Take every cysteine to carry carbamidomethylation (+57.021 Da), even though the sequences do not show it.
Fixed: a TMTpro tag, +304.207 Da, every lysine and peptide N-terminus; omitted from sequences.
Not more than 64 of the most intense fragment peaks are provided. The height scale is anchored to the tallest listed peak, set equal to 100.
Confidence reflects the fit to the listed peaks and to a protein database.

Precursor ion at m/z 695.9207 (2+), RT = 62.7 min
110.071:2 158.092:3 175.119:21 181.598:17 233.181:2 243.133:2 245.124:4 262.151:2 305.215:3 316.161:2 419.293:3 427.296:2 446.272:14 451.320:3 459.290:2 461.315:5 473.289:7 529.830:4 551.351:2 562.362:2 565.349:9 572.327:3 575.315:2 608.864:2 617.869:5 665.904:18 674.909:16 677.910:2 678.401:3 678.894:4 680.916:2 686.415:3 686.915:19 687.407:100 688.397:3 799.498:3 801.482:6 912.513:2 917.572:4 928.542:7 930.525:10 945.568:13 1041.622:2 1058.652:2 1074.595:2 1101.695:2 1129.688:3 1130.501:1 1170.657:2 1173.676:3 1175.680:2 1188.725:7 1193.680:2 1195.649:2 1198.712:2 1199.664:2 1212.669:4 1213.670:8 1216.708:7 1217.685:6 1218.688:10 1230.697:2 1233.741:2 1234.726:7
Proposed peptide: RELLELASR, almost certain, 99%
Modifications: only the fixed ones
Formula: C54[13C]7H108N16[15N]2O18
Error: +0.3 ppm
Matched intensity: 63%
Organism: Mus musculus
Precursor neutral mass: 1389.827 Da
Order taken from the database: none
Annotation:
mz,ion
158.092,y1-NH3+
175.119,y1+
243.133,int. EL
245.124,y2-NH3+
262.151,y2+
305.215,tag ion
316.161,y3-NH3+
446.272,y4+
461.315,b1+
473.289,b5++
529.830,b6++
562.362,a2+
565.349,b7++
575.315,y5+
608.864,b8++
686.415,b3-NH3+
686.915,parent-H2O++
687.407,parent-NH3++
688.397,y6+
799.498,b4-NH3+
801.482,y7+
912.513,y8-H2O+
917.572,a5+
928.542,b5-NH3+
930.525,y8+
945.568,b5+
1041.622,b6-NH3+
1058.652,b6+
1101.695,a7+
1129.688,b7+
1198.712,b8-H2O+

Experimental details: Origin (species): Mus musculus. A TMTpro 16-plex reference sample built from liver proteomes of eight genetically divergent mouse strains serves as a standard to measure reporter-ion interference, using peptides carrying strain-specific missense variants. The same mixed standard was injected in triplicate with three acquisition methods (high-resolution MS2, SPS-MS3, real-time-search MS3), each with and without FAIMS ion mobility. Protein digestion was performed with trypsin. For these measurements the instrument was Orbitrap Eclipse and fragmentation was done by HCD.